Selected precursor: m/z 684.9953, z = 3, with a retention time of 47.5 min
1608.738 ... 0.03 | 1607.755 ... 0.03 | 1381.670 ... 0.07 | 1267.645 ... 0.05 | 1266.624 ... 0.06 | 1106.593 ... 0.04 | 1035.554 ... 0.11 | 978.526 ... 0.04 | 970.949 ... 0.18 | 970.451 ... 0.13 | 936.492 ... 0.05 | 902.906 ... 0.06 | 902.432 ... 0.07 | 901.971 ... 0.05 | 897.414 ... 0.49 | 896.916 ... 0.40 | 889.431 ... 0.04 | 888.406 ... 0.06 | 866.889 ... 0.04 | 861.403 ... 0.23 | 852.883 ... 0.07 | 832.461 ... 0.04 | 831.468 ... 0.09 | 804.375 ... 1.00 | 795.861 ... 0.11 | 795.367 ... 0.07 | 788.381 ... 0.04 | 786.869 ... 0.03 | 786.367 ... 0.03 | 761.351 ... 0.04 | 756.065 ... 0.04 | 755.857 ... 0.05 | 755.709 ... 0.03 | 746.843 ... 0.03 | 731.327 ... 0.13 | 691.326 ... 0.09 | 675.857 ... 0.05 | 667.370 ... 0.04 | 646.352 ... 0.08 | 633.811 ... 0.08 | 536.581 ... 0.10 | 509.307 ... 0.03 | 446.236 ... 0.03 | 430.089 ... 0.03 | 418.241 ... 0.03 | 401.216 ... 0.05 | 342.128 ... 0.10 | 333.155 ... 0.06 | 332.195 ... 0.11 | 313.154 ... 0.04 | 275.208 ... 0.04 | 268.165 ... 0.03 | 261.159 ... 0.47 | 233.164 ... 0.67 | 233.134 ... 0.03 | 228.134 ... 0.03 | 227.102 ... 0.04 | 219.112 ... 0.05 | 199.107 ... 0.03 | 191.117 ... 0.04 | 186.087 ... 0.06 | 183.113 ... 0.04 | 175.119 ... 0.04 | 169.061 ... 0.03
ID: IFANPEDC[+57.0215]AGFGKGENAKK (0.99)
Precursor error: -4.6 ppm; Intensity explained: 79%; Observed mass: 2051.964 Da; Order not shown by the fragments: G12-K13, G14-A17
Ions assigned: internal AN (186.087) | internal FA-CO (191.117) | internal PE-CO (199.107) | internal FA (219.112) | internal PE (227.102) | a2 (233.164) | b2 (261.159) | y2 (275.208) | b3 (332.195) | internal FAN (333.155) | internal PED (342.128) | a4 (418.241) | b4 (446.236) | y12 2+ (633.811) | y6 (646.352) | y13 2+ (691.326) | y14-H2O 2+ (746.843) | y14 2+ (755.857) | y15-H2O 2+ (795.367) | y15-NH3 2+ (795.861) | y15 2+ (804.375) | y8 (831.468) | y16-NH3 2+ (852.883) | y16 2+ (861.403) | y17-NH3 2+ (888.406) | y17 2+ (896.916) | y17 2+ isotope (897.414) | y18 2+ (970.451) | y18 2+ isotope (970.949) | y9 (978.526) | y10 (1035.554) | y11 (1106.593) | y12 (1266.624) | y15 (1607.755)

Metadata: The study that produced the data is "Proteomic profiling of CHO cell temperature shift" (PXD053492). The biological material was derived from Cricetulus griseus. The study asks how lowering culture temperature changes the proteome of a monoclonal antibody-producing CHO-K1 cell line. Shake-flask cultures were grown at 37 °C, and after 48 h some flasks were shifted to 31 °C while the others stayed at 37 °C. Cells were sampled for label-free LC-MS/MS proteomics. The sample: strain: CHO-K1 (monoclonal antibody producing); material: cells; medium: SFM-II; treatment: temperature shift to 31 °C. Proteolysis was carried out with trypsin. For these measurements the instrument was Orbitrap Eclipse and fragmentation was done by HCD.